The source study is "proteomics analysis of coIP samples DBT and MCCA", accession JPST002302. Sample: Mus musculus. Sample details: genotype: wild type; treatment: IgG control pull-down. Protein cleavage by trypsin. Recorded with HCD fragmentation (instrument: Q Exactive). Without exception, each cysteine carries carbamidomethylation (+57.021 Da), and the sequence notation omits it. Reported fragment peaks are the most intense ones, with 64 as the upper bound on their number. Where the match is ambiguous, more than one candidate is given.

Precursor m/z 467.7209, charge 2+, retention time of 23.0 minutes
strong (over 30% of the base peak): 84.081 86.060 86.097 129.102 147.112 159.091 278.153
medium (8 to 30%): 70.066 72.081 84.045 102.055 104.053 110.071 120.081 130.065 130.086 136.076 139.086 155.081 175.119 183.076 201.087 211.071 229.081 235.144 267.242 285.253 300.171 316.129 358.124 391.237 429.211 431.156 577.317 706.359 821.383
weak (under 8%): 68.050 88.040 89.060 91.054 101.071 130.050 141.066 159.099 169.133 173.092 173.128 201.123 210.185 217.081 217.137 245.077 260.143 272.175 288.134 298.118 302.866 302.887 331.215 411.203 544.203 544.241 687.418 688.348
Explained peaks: 147.112 -> y_1 +K, 278.153 -> y_2 +M, 391.237 -> y_3 +L, 577.317 -> y_4 +W, 706.359 -> y_5 +E, 821.383 -> y_6 +D, 229.081 -> b_2 +(+42.01)-AD, 358.124 -> b_3 +E, 544.203 -> b_4 +W, 129.102 -> y_1-H2O, 130.086 -> y_1-NH3, 260.143 -> y_2-H2O, 688.348 -> y_5-H2O, 211.071 -> b_2-H2O, 86.060 -> a_1, 201.087 -> a_2, 217.081 -> internal-DE-CO, 245.077 -> internal-DE, 272.175 -> internal-WL-CO, 288.134 -> internal-EW-CO, 298.118 -> internal-EW-H2O, 300.171 -> internal-WL, 316.129 -> internal-EW, 411.203 -> internal-EWL-H2O, 429.211 -> internal-EWL, 431.156 -> internal-DEW, 544.241 -> internal-DEWL, 84.045 -> Imm-E-H2O, 84.081 -> Imm-K-NH3, 86.097 -> Imm-L/I, 88.040 -> Imm-D, 102.055 -> Imm-E, 104.053 -> Imm-M, 159.091 -> Imm-W
Candidate peptides:
1. (+42.01)-ADEWLMK: 0.90
Calculated monoisotopic mass: 933.4266 Da
Intensity explained: 72%
Bond coverage: 6 of 6
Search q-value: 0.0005
Order not shown by the fragments: none